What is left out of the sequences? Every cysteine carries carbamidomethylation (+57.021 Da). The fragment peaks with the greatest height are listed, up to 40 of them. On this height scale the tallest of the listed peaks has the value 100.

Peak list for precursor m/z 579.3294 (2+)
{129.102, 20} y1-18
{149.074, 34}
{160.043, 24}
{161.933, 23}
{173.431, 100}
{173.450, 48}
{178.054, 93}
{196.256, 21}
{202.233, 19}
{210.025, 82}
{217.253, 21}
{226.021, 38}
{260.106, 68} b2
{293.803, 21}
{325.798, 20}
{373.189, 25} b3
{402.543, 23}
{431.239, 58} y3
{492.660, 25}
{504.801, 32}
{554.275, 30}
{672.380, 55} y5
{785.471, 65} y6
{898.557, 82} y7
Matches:
1. MQLLLQHFK | 99%
Modifications: none | Precursor mass error: +1.3 ppm | Intensity explained: 36% | From protein: Kinesin-like protein KIF27 (Kif27, Q7M6Z4) | Protein's organism: Mus musculus | Order taken from the database: M1-Q2, L5-Q6, H7-K9

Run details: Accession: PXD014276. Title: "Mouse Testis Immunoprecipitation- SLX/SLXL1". The sample was sourced from Mus musculus. Immunoprecipitation of SLX/SLXL1 from mouse testis lysate followed by mass spectrometry. Testes from wild type, Slx knockout, Slxl1 knockout and double knockout males were compared to identify interacting proteins. The sample: material: testis lysate; treatment: SLX/SLXL1 antibody immunoprecipitation. Digestion: trypsin. Precursors were fragmented using HCD.